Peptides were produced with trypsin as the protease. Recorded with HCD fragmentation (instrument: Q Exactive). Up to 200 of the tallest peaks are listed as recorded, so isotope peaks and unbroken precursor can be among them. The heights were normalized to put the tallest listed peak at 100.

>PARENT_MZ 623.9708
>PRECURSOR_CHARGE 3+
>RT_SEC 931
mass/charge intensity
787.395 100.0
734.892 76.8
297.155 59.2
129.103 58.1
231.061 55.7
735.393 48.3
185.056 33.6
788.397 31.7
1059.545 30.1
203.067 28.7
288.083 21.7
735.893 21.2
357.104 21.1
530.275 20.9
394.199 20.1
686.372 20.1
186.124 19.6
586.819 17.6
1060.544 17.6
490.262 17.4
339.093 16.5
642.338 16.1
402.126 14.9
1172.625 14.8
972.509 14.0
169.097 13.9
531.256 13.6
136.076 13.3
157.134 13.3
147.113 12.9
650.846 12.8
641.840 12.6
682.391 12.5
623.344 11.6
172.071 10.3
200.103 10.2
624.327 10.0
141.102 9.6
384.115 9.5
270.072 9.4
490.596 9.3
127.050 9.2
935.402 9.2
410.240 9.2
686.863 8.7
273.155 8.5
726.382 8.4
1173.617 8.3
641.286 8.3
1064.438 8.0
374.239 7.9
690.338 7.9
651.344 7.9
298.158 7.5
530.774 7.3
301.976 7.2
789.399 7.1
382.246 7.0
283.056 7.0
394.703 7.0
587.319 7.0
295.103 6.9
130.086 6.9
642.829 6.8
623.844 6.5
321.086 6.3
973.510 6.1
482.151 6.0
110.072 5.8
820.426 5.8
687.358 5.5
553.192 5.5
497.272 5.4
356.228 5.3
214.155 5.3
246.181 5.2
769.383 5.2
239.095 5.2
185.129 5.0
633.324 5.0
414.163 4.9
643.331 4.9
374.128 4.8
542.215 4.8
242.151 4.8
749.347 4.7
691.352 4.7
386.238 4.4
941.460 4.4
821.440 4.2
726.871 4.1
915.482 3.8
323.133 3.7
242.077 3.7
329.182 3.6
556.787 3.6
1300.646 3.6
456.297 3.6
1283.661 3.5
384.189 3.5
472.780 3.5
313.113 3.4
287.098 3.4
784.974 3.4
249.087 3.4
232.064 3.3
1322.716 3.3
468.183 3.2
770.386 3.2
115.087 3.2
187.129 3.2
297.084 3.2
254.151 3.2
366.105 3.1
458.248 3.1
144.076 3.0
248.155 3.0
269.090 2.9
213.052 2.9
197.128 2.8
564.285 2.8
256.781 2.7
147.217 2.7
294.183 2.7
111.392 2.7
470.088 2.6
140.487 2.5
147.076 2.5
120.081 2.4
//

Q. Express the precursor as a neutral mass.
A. Result 1868.891 Da; calc: (m/z − 1.00728) × 3.

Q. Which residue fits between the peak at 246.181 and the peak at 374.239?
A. Taking the difference yields 128.058, in agreement with glutamine (Q), residue mass 128.059.

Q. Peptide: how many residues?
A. 19 residues.

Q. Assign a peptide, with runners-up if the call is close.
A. DDGNPAQISGKPGGSDQVK
Estimated confidence: 99%

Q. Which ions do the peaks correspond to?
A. 147.11 (y(1)), 246.18 (y(2)), 374.24 (y(3)), 633.32 (y(6)), 690.34 (y(7)), 787.40 (y(8)), 394.20 (y(8)++), 915.48 (y(9)), 458.25 (y(9)++), 972.51 (y(10)), 1059.55 (y(11)), 530.28 (y(11)++), 1172.63 (y(12)), 586.82 (y(12)++), 650.85 (y(13)++), 686.37 (y(14)++), 734.89 (y(15)++), 820.43 (y(17)++), 231.06 (b(2)), 288.08 (b(3)), 402.13 (b(4)), 129.10 (y(1)-H2O), 130.09 (y(1)-NH3), 356.23 (y(3)-H2O), 769.38 (y(8)-H2O), 1283.66 (y(13)-NH3), 641.84 (y(13)-H2O++), 642.34 (y(13)-NH3++), 726.38 (y(15)-NH3++), 213.05 (b(2)-H2O), 270.07 (b(3)-H2O), 384.12 (b(4)-H2O), 482.15 (b(5)-NH3), 553.19 (b(6)-NH3), 203.07 (a(2)), 374.13 (a(4)), 141.10 (internal PA-CO), 144.08 (internal GN-CO), 169.10 (internal PA), 172.07 (internal GN), 186.12 (internal GK), 200.10 (internal AQ), 214.16 (internal QI-CO), 242.15 (internal QI), 273.16 (internal SGK), 287.10 (internal DGN), 297.16 (internal PAQ), 329.18 (internal QIS), 386.24 (internal ISGK), 410.24 (internal PAQI), 414.16 (internal PGGSD), 497.27 (internal PAQIS), 187.13 (internal GK iso1), 232.06 (b(2) iso1), 298.16 (internal PAQ iso1), 394.70 (y(8)++ iso1), 530.77 (y(11)++ iso1), 587.32 (y(12)++ iso1), 651.34 (y(13)++ iso1), 735.39 (y(15)++ iso1), 735.89 (y(15)++ iso2), 770.39 (y(8)-H2O iso1), 788.40 (y(8) iso1), 789.40 (y(8) iso2), 973.51 (y(10) iso1), 1060.54 (y(11) iso1)

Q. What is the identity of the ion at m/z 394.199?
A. The m/z 394.199 peak is y(8)++, meaning the last 8 residues (PGGSDQVK), charge 2+.

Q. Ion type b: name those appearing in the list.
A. b2, b3 and b4.

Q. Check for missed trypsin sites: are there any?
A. None were missed.

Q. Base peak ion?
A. Ion y(8) is the peak at m/z 787.395: the last 8 residues (PGGSDQVK), charge 1+.